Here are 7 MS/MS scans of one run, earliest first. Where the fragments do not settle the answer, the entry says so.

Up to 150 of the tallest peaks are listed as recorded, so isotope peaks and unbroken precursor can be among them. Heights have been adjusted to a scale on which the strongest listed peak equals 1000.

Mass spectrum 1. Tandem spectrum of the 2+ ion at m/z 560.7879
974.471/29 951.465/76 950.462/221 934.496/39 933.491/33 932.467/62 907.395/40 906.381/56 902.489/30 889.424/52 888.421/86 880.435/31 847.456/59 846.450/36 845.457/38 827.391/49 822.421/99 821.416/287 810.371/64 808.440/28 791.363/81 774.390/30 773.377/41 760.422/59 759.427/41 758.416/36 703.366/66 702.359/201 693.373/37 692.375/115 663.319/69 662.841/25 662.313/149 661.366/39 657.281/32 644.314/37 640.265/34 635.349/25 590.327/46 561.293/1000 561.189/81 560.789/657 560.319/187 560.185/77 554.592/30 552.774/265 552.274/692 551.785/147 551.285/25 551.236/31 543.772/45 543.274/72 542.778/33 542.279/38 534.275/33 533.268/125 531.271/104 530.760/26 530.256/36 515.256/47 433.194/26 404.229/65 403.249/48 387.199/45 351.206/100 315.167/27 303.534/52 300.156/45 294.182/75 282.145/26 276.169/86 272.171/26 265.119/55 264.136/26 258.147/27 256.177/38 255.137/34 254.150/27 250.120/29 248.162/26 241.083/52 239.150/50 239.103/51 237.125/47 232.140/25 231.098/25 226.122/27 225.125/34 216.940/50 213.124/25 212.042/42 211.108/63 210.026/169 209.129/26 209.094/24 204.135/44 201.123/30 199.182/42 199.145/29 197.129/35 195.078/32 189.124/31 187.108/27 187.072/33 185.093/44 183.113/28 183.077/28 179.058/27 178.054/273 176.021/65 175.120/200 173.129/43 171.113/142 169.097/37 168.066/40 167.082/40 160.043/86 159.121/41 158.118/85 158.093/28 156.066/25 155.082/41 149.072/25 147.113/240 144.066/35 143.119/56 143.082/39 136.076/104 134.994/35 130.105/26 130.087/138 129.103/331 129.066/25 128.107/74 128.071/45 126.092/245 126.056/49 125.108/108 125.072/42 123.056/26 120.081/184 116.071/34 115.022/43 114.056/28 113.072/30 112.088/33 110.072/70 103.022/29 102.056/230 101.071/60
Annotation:
m/z 102.06: imm. E
m/z 120.08: imm. F
m/z 129.10: y1-H2O
m/z 130.09: y1-NH3
m/z 130.11: y1-H2O isotope
m/z 143.12: a1
m/z 147.11: y1
m/z 171.11: b1
m/z 276.17: y2-H2O
m/z 282.15: b2-H2O
m/z 294.18: y2
m/z 300.16: b2
m/z 351.21: y3
m/z 551.79: precursor-H2O^2+
m/z 552.27: precursor-NH3^2+
m/z 552.77: precursor-NH3^2+ isotope
m/z 560.79: precursor^2+
m/z 635.35: y6
m/z 640.27: b6-NH3
m/z 657.28: b6
m/z 692.38: y7
m/z 693.37: y7 isotope
m/z 810.37: b8-NH3
m/z 821.42: y8
m/z 822.42: y8 isotope
m/z 827.39: b8
m/z 950.46: y9
m/z 951.47: y9 isotope
Ranking:
1. [+42.0106]-KEEGGNLGFK, fairly high, 90%

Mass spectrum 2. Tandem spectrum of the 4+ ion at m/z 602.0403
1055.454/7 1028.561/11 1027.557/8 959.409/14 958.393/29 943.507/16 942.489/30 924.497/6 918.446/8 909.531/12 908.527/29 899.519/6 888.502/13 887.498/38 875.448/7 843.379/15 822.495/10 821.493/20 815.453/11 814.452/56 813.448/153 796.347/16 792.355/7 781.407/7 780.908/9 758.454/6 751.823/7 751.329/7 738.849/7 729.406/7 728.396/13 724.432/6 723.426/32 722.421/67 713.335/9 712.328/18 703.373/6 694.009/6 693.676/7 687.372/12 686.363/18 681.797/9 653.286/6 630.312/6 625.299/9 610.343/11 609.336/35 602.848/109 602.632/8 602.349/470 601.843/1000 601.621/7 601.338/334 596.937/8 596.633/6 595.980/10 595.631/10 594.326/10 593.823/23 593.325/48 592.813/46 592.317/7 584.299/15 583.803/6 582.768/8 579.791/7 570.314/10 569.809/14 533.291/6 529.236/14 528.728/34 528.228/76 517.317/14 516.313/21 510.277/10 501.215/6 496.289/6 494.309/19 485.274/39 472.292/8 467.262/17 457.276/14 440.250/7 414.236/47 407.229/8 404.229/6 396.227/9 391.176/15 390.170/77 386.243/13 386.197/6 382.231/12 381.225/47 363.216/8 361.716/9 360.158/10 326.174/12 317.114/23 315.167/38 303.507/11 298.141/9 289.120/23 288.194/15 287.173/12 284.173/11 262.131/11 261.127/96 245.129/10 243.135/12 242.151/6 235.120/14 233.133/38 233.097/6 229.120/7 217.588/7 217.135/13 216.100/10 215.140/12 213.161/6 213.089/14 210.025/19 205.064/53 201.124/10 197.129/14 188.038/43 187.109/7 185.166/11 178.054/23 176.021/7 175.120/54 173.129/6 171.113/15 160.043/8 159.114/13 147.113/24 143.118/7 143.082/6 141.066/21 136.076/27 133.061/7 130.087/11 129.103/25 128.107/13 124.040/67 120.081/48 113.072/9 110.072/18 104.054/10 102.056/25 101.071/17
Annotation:
m/z 101.07: imm. Q
m/z 104.05: imm. M
m/z 110.07: imm. H
m/z 129.10: y1-H2O
m/z 130.09: y1-NH3
m/z 136.08: imm. Y
m/z 141.07: b2-CH4SO
m/z 147.11: y1
m/z 205.06: b2
m/z 284.17: y2
m/z 303.51: y8^3+
m/z 361.72: y6^2+
m/z 363.22: y3-H2O
m/z 381.23: y3
m/z 382.23: y3 isotope
m/z 494.31: y4
m/z 510.28: y9-NH3^2+
m/z 592.32: y5-NH3
m/z 593.33: y5-NH3 isotope
m/z 594.33: y5-NH3 2nd isotope
m/z 609.34: y5
m/z 610.34: y5 isotope
m/z 722.42: y6
m/z 723.43: y6 isotope
m/z 724.43: y6 2nd isotope
m/z 821.49: y7
m/z 822.50: y7 isotope
m/z 908.53: y8
m/z 909.53: y8 isotope
Ranking:
1. GM[+15.9949]MTTIHSYTNDQSVLDLPHK selected as M+1, fairly high, 85%

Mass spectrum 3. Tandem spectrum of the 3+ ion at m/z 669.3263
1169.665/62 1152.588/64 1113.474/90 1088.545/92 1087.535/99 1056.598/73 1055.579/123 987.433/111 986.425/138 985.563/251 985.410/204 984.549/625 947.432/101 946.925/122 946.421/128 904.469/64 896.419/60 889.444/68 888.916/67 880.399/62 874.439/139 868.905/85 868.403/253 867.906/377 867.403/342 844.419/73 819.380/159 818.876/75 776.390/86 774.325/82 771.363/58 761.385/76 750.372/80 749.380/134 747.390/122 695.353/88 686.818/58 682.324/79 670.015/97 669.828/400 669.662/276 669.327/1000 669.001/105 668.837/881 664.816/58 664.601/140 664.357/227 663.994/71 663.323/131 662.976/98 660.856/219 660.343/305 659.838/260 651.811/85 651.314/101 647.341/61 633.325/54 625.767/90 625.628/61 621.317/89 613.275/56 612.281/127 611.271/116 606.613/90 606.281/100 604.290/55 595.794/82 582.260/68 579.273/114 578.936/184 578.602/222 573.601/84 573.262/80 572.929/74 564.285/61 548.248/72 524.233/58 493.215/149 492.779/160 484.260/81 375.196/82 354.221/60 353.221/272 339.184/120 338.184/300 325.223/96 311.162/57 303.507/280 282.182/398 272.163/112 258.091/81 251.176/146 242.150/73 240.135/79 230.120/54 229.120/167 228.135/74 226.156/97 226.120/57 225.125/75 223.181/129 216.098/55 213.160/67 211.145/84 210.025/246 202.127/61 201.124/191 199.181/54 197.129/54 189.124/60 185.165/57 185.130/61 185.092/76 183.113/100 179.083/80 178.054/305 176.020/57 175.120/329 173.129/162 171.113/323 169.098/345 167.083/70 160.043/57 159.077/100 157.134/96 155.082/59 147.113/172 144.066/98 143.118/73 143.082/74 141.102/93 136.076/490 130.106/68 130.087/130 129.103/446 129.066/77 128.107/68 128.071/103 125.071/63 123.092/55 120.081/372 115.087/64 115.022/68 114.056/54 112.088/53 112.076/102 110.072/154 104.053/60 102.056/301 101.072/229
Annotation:
m/z 101.07: imm. Q
m/z 104.05: imm. M
m/z 110.07: imm. H
m/z 112.09: imm. R-NH3
m/z 136.08: imm. Y
m/z 143.12: a2
m/z 171.11: b2
m/z 175.12: y1
m/z 272.16: b3
m/z 484.26: int PC[+57.0215]LI
m/z 493.22: y8^2+
m/z 524.23: y4
m/z 548.25: y9-H2O^2+
m/z 578.60: y14^3+
m/z 578.94: y14^3+ isotope
m/z 579.27: y14^3+ 2nd isotope
m/z 611.27: y5
m/z 621.32: int PC[+57.0215]LIH
m/z 625.77: y10^2+
m/z 662.98: precursor-H2O^3+
m/z 663.32: precursor-NH3^3+
m/z 682.32: y11^2+
m/z 749.38: int PC[+57.0215]LIHQ
m/z 774.33: y6
m/z 818.88: y13^2+
m/z 819.38: y13^2+ isotope
m/z 867.40: y14^2+
m/z 867.91: y14^2+ isotope
m/z 868.40: y14^2+ 2nd isotope
m/z 868.91: y14^2+ 3rd isotope
m/z 946.42: y16^2+
m/z 946.93: y16^2+ isotope
m/z 947.43: y16^2+ 2nd isotope
m/z 985.41: y8
m/z 1113.47: y9
Ranking:
1. LGTPC[+57.0215]LIHQPNYSMMSR selected as M+1, high, 99%

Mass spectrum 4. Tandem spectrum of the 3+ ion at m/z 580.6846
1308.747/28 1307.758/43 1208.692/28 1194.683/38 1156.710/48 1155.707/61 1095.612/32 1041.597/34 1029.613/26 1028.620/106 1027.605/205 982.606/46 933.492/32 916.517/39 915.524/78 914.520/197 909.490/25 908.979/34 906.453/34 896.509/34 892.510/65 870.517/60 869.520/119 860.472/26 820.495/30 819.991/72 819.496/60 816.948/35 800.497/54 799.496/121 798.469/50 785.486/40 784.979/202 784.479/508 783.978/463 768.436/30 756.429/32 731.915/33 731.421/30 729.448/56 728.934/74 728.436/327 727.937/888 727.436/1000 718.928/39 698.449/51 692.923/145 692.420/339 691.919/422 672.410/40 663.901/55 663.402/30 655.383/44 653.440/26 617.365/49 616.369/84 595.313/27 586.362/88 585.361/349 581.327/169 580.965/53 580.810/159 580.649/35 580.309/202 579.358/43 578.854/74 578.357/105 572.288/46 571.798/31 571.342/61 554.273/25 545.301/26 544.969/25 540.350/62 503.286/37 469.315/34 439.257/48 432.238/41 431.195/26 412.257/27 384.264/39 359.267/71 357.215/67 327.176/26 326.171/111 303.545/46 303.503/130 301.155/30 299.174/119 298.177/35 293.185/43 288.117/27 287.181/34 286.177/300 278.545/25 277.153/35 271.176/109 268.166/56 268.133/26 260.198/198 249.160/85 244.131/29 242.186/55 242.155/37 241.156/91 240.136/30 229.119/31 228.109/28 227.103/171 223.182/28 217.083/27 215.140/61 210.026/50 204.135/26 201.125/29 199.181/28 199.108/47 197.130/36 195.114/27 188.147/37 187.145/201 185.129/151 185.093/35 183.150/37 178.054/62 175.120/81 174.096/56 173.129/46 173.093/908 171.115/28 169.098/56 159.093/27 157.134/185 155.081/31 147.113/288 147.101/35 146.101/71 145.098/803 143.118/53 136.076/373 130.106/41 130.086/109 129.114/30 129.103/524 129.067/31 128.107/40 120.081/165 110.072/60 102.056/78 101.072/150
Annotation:
m/z 101.07: int AG-CO
m/z 102.06: imm. E
m/z 129.07: int AG
m/z 129.10: y1-H2O
m/z 130.09: y1-NH3
m/z 130.11: y1-H2O isotope
m/z 143.12: int GI-CO
m/z 145.10: a2
m/z 146.10: a2 isotope
m/z 147.11: y1
m/z 155.08: b2-H2O
m/z 157.13: int AI-CO
m/z 171.12: int GI
m/z 173.09: b2
m/z 174.10: b2 isotope
m/z 185.13: int AI
m/z 187.15: int TL-CO
m/z 188.15: int TL-CO isotope
m/z 197.13: int TL-H2O
m/z 199.11: int PE-CO
m/z 201.13: int LD-CO
m/z 215.14: int TL
m/z 217.08: int DT
m/z 227.10: int PE
m/z 228.11: int PE isotope
m/z 229.12: int LD
m/z 242.19: y2-H2O
m/z 260.20: y2
m/z 268.17: b3-H2O
m/z 286.18: b3
m/z 287.18: b3 isotope
m/z 293.19: y5^2+
m/z 299.17: int IAGG
m/z 326.17: int PEV
m/z 327.18: int PEV isotope
m/z 357.22: b4
m/z 359.27: y3
m/z 439.26: int LPEV
m/z 578.36: y10^2+
m/z 578.85: y10^2+ isotope
m/z 579.36: y10^2+ 2nd isotope
m/z 585.36: y5
m/z 586.36: y5 isotope
m/z 663.40: y12^2+
m/z 663.90: y12^2+ isotope
m/z 691.92: y13^2+
m/z 692.42: y13^2+ isotope
m/z 692.92: y13^2+ 2nd isotope
m/z 698.45: y6
m/z 718.93: y14-NH3^2+
m/z 727.44: y14^2+
m/z 727.94: y14^2+ isotope
m/z 728.44: y14^2+ 2nd isotope
m/z 728.93: y14^2+ 3rd isotope
m/z 731.42: b15-H2O^2+
m/z 731.92: b15-NH3^2+
m/z 783.98: y15^2+
m/z 784.48: y15^2+ isotope
m/z 784.98: y15^2+ 2nd isotope
m/z 785.49: y15^2+ 3rd isotope
m/z 799.50: y7
m/z 800.50: y7 isotope
m/z 819.50: y16^2+
m/z 819.99: y16^2+ isotope
m/z 820.50: y16^2+ 2nd isotope
m/z 896.51: y8-H2O
m/z 914.52: y8
m/z 915.52: y8 isotope
m/z 1027.61: y9
m/z 1041.60: b11
m/z 1155.71: y10
m/z 1156.71: y10 isotope
Ranking:
1. TAIAGGIKLDTLPEVIK selected as M+1, high, 99%

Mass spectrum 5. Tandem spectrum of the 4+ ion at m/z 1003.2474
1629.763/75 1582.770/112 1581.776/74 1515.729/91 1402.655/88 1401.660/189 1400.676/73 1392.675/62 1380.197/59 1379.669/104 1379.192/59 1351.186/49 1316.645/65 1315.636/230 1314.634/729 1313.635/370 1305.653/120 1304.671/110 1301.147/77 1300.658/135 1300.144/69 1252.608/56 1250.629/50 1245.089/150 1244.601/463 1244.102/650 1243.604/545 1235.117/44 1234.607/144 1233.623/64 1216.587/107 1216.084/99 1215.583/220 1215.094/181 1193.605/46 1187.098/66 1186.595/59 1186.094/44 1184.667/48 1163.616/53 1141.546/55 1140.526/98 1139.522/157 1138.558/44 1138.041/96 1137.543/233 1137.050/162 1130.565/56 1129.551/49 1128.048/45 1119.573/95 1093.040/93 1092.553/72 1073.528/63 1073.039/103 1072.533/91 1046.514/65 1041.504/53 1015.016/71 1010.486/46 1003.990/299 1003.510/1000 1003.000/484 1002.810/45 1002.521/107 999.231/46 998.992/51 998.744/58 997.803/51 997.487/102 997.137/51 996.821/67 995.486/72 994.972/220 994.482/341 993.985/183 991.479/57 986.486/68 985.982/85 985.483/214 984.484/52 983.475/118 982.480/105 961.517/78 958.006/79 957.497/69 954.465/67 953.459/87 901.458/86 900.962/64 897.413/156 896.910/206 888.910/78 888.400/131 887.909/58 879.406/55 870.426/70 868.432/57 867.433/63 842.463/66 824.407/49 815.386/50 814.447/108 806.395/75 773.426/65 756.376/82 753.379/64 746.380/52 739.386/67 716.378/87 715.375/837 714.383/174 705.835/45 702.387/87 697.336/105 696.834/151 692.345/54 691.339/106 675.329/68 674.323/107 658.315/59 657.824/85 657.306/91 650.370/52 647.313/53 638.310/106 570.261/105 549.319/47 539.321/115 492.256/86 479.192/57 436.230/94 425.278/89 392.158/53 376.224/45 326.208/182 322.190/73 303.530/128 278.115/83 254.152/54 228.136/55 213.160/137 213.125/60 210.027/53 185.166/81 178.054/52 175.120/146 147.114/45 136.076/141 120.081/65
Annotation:
m/z 175.12: y1
m/z 228.14: int IGG
m/z 570.26: b12^2+
m/z 638.31: b7
m/z 696.83: b15-H2O^2+
m/z 697.34: b15-H2O^2+ isotope
m/z 705.84: b15^2+
m/z 714.38: y6
m/z 753.38: b16-H2O^2+
m/z 806.40: b9-H2O
m/z 824.41: b9
m/z 900.96: y17^2+
m/z 901.46: y17^2+ isotope
m/z 953.46: b10
m/z 954.47: b10 isotope
m/z 957.50: y18^2+
m/z 958.01: y18^2+ isotope
m/z 982.48: a11
m/z 983.48: a11 isotope
m/z 984.48: a11 2nd isotope
m/z 998.74: precursor-NH3^4+
m/z 998.99: precursor-NH3^4+ isotope
m/z 1003.00: precursor^4+
m/z 1010.49: b11
m/z 1015.02: y19^2+
m/z 1072.53: y20^2+
m/z 1073.04: y20^2+ isotope
m/z 1128.05: y21-H2O^2+
m/z 1137.05: y21^2+
m/z 1137.54: y21^2+ isotope
m/z 1138.04: y21^2+ 2nd isotope
m/z 1139.52: b12
m/z 1140.53: b12 isotope
m/z 1184.67: y11
m/z 1215.09: y23^2+
m/z 1234.61: b13-H2O
m/z 1243.60: y24^2+
m/z 1244.10: y24^2+ isotope
m/z 1244.60: y24^2+ 2nd isotope
m/z 1252.61: b13
m/z 1300.14: y25^2+
m/z 1379.19: y27^2+
m/z 1392.68: b15-H2O
Ranking:
1. AAHAMGVSVEGELGTIGGVEDDLSVDEADASLAKPEEAIR selected as M+1, fairly high, 90%

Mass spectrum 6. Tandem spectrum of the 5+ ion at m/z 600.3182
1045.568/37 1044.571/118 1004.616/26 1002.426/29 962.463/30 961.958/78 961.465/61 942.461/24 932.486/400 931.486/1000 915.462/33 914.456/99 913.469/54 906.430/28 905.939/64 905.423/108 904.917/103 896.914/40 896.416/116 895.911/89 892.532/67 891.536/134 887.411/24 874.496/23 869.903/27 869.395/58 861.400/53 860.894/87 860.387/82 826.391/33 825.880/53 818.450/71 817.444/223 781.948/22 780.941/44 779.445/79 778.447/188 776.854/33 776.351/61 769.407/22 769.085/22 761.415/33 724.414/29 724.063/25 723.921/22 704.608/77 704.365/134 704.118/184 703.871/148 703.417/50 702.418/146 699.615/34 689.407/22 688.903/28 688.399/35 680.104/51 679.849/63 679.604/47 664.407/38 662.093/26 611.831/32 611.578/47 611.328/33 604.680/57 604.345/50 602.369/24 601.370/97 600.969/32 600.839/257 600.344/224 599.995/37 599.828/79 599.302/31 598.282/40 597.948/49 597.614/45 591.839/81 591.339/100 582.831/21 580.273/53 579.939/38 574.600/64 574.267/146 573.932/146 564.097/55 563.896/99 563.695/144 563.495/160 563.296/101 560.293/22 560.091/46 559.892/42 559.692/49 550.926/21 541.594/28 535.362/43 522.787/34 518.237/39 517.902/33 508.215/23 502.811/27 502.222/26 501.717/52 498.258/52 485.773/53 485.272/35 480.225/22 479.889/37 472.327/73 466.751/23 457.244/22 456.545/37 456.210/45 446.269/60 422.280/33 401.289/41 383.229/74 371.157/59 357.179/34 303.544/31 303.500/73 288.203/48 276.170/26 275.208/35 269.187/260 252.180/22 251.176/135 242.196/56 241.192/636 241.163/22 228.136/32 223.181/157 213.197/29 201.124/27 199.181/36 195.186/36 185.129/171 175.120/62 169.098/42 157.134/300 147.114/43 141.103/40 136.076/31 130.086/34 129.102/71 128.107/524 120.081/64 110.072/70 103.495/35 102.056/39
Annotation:
m/z 102.06: imm. E
m/z 110.07: imm. H
m/z 120.08: imm. F
m/z 129.10: y1-H2O
m/z 130.09: y1-NH3
m/z 147.11: y1
m/z 157.13: a2
m/z 185.13: b2
m/z 275.21: y2
m/z 422.28: y3
m/z 446.27: y7^2+
m/z 502.81: y8^2+
m/z 535.36: y4
m/z 563.30: y26^5+
m/z 563.50: y26^5+ isotope
m/z 563.70: y26^5+ 2nd isotope
m/z 563.90: y26^5+ 3rd isotope
m/z 604.35: y17^3+
m/z 604.68: y17^3+ isotope
m/z 664.41: y5
m/z 688.40: y13^2+
m/z 688.90: y13^2+ isotope
m/z 689.41: y13^2+ 2nd isotope
m/z 723.92: y14^2+
m/z 761.42: y6-NH3
m/z 769.09: y21^3+
m/z 778.45: y6
m/z 779.45: y6 isotope
m/z 780.94: y15^2+
m/z 891.54: y7
m/z 892.53: y7 isotope
m/z 961.47: b19^2+
m/z 961.96: b19^2+ isotope
m/z 962.46: b19^2+ 2nd isotope
m/z 1004.62: y8
Ranking:
1. LAPASDHHIEDLHNAGGVSAIINELFKK selected as M+1, fairly high, 95%

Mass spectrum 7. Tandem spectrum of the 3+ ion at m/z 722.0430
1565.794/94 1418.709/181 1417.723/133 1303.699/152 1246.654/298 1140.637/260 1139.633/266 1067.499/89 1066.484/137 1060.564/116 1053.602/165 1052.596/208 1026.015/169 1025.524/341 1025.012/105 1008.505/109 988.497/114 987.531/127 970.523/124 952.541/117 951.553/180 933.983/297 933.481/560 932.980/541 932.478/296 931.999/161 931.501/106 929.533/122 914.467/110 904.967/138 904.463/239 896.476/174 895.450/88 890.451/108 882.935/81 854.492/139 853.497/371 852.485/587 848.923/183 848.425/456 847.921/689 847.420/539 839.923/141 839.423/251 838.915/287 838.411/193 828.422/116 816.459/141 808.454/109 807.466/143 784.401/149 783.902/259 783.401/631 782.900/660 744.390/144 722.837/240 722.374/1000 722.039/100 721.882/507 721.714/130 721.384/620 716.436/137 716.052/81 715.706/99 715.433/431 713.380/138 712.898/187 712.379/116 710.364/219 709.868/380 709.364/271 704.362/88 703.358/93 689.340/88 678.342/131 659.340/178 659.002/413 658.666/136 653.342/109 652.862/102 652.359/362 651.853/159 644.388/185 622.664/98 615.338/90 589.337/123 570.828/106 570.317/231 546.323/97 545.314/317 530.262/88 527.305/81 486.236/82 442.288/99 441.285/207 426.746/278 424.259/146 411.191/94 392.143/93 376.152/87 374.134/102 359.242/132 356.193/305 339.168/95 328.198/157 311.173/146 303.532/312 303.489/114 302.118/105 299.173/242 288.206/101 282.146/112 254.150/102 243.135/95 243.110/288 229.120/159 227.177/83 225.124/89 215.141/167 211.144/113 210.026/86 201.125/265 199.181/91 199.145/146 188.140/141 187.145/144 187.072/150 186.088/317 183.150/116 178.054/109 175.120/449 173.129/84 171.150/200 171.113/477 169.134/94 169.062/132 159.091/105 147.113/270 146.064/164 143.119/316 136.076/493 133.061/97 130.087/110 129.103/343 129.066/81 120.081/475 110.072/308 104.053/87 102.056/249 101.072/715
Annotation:
m/z 101.07: imm. Q
m/z 102.06: imm. E
m/z 110.07: imm. H
m/z 120.08: imm. F
m/z 136.08: imm. Y
m/z 143.12: a2
m/z 159.09: imm. W
m/z 171.11: b2
m/z 173.13: int TV-CO
m/z 175.12: y1
m/z 186.09: int GQ
m/z 201.13: int TV
m/z 215.14: int IE-CO
m/z 225.12: int IE-H2O
m/z 243.11: int GQG
m/z 243.14: int IE
m/z 282.15: b3-NH3
m/z 288.21: y2
m/z 299.17: b3
m/z 328.20: a4
m/z 339.17: b4-NH3
m/z 356.19: b4
m/z 359.24: y3
m/z 374.13: int EFD-H2O
m/z 392.14: int EFD
m/z 426.75: y7^2+
m/z 545.31: y4
m/z 570.32: y10^2+
m/z 644.39: y5
m/z 651.85: y11^2+
m/z 652.36: y11^2+ isotope
m/z 652.86: y11^2+ 2nd isotope
m/z 709.36: y12^2+
m/z 709.87: y12^2+ isotope
m/z 710.36: y12^2+ 2nd isotope
m/z 715.43: y6
m/z 715.71: precursor-NH3^3+
m/z 716.44: y6 isotope
m/z 782.90: y13^2+
m/z 783.40: y13^2+ isotope
m/z 783.90: y13^2+ 2nd isotope
m/z 784.40: y13^2+ 3rd isotope
m/z 838.41: y14-H2O^2+
m/z 838.92: y14-NH3^2+
m/z 839.42: y14-NH3^2+ isotope
m/z 839.92: y14-NH3^2+ 2nd isotope
m/z 847.42: y14^2+
m/z 847.92: y14^2+ isotope
m/z 848.43: y14^2+ 2nd isotope
m/z 848.92: y14^2+ 3rd isotope
m/z 852.49: y7
m/z 895.45: y15-NH3^2+
m/z 932.48: y16^2+
m/z 932.98: y16^2+ isotope
m/z 933.48: y16^2+ 2nd isotope
m/z 933.98: y16^2+ 3rd isotope
m/z 951.55: y8
m/z 1025.01: y18^2+
m/z 1052.60: y9
m/z 1053.60: y9 isotope
m/z 1139.63: y10
m/z 1140.64: y10 isotope
m/z 1417.72: y12
Ranking:
1. IGQGIEFDYSTVHAVWALR selected as M+2, medium, 80%
2. IGQGIEFDYSTVHAVWAIR selected as M+2, very low, 20%
Mass alone cannot separate the I and L versions.

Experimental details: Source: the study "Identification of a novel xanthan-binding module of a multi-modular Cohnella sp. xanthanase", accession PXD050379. Source species: Cohnella sp. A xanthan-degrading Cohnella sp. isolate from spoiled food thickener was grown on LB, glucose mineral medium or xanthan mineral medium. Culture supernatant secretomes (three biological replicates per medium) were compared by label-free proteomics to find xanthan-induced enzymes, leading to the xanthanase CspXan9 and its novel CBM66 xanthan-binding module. Culture supernatants in LDS buffer, short NuPAGE run, in-gel trypsin digestion; nanoLC C18 110 min gradient on Q Exactive HF-X, positive DDA HCD; MaxQuant LFQ. Sample conditions: strain: 56 VKM B-36720; genome: JAZDQE000000000; material: culture supernatant (secretome); extract: in-gel tryptic digest. Digested with trypsin. The peptide ions were fragmented by HCD.